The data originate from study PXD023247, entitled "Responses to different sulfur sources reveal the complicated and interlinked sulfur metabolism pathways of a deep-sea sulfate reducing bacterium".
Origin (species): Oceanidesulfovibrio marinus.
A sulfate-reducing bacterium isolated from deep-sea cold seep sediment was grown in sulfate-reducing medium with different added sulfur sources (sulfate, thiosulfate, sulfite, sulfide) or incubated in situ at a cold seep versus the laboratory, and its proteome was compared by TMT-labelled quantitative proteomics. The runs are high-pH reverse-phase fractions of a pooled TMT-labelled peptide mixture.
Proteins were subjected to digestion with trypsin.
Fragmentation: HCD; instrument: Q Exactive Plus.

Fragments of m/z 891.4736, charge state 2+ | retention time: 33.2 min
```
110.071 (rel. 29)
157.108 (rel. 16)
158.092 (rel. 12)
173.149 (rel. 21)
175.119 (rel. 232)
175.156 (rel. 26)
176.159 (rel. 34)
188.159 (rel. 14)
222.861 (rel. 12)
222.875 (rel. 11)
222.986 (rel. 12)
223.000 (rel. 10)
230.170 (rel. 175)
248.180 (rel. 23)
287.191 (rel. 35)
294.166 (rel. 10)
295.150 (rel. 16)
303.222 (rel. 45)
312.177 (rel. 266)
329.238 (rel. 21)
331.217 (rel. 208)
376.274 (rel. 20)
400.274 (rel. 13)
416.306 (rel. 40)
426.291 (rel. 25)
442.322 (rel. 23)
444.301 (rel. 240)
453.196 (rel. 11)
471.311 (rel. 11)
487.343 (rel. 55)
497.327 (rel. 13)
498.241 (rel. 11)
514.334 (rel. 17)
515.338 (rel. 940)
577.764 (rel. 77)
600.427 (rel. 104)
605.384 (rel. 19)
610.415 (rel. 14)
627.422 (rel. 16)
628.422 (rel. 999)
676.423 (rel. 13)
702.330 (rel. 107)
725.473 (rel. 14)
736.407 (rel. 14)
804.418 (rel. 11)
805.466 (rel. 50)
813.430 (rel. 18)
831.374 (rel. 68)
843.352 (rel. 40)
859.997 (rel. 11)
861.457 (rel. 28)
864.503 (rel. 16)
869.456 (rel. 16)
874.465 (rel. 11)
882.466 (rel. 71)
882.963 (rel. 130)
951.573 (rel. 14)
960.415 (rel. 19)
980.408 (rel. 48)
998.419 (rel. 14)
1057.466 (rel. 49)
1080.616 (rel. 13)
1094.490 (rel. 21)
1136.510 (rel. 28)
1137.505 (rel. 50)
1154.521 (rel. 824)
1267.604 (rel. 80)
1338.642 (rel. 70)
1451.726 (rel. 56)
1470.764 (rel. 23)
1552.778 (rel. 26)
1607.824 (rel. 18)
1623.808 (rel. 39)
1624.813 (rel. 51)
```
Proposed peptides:
* [+229.1629]-TLAIPPEEGFGEHR (99%)
Modifications: a TMT 6/10/11-plex tag on the N-terminus
Share of listed intensity explained: 86%
Bonds covered: 11 of 13
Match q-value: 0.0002
Protein: Peptidyl-prolyl cis-trans isomerase (DQK91_18360, A0A6P1ZF70)
Position in protein: 60-73
Organism: Oceanidesulfovibrio marinus
Observed mass: 1780.933 Da
Residues whose order the peaks leave open: G9-F10, G11-E12
Explained peaks: 110.071 [immonium H] | 157.108 [y1-H2O] | 158.092 [y1-NH3] | 175.119 [y1] | 230.170 [whole tag] | 294.166 [y2-H2O] | 295.150 [y2-NH3] | 303.222 [a1] | 312.177 [y2] | 331.217 [b1] | 416.306 [a2] | 426.291 [b2-H2O] | 444.301 [b2] | 453.196 [PPEE internal] | 487.343 [a3] | 497.327 [b3-H2O] | 498.241 [y4] | 515.338 [b3] | 577.764 [y10++] | 600.427 [a4] | 610.415 [b4-H2O] | 628.422 [b4] | 702.330 [y6] | 725.473 [b5] | 804.418 [b13++] | 831.374 [y7] | 882.466 [parent-H2O++] | 882.963 [parent-NH3++] | 951.573 [b7] | 960.415 [y8] | 1057.466 [y9] | 1080.616 [b8] | 1136.510 [y10-H2O] | 1154.521 [y10] | 1267.604 [y11] | 1338.642 [y12] | 1451.726 [y13] | 1470.764 [b12] | 1607.824 [b13]